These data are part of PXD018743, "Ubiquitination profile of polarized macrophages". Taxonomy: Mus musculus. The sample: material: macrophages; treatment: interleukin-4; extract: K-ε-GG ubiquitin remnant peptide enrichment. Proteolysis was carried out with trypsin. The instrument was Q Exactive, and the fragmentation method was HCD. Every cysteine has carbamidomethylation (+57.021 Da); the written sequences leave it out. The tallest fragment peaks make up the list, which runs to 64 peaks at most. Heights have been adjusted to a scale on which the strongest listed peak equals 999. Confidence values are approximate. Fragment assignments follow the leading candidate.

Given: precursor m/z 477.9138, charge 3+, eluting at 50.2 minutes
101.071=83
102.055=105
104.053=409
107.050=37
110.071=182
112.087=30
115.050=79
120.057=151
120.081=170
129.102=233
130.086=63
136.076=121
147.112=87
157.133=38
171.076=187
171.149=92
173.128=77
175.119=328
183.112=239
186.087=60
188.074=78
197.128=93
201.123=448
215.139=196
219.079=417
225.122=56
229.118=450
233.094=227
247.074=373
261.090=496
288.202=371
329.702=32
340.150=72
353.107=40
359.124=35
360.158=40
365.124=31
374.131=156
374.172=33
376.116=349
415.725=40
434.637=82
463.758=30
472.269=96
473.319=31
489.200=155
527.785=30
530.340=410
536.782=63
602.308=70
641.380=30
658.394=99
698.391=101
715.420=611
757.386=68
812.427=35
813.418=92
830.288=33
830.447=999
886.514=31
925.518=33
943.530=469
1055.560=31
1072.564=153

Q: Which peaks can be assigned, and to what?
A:
y1 175.12
y2 288.20
y3 530.34
y4 658.39
y4^2 329.70
y5 715.42
y6 830.45
y6^2 415.73
y7 943.53
y7^2 472.27
y8 1072.56
y9^2 602.31
b2 229.12
b3 360.16
b4 489.20
y5-NH3 698.39
y6-NH3 813.42
y7-H2O 925.52
y7-NH3^2 463.76
y8-H2O^2 527.79
a2 201.12
internal-GQ 186.09
internal-DM-CO 219.08
internal-ME-CO 233.09
internal-DM 247.07
internal-ME 261.09
internal-MEI 374.17
internal-DME 376.12
imm. Q 101.07
imm. E 102.06
imm. M 104.05
imm. R-NH3 112.09

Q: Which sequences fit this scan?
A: LDMEIDGQK(+114.04)LR
Match confidence: 99%

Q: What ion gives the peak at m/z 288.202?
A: The ion y2 accounts for m/z 288.202: the last 2 residues (LR), charge 1+.

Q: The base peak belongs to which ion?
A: The peak at m/z 830.447 is y6: the last 6 residues (DGQKLR), charge 1+.

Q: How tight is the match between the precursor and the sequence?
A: From the calculated m/z, 477.9135, an error of +0.6 ppm follows.

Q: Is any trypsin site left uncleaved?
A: None present.